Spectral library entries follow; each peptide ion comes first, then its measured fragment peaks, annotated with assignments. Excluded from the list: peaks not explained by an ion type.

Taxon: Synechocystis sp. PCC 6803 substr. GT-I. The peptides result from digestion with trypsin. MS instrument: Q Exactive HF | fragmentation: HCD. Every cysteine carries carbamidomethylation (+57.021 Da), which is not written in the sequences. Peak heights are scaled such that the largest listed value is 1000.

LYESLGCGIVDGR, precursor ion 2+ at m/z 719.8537
102.055 51 = Imm-E
136.076 455 = Imm-Y
173.129 35 = int. SL-CO
175.119 38 = y1+
199.072 50 = int. ES-H2O
201.124 34 = int. SL
217.082 51 = int. ES
232.140 410 = y2+
249.160 751 = a2+
265.119 44 = int. YE-CO
277.155 424 = b2+
293.113 102 = int. YE
347.168 142 = y3+
362.134 58 = int. YES-H2O
380.145 74 = int. YES
406.197 94 = b3+
446.236 140 = y4+
475.220 110 = b4-H2O+
493.229 71 = b4+
559.321 39 = y5+
616.341 216 = y6+
776.372 177 = y7+
833.393 1000 = y8+
946.478 246 = y9+
1033.510 487 = y10+
1144.544 67 = y11-H2O+
1162.553 450 = y11+
1325.617 49 = y12+
Probability correct: 0.99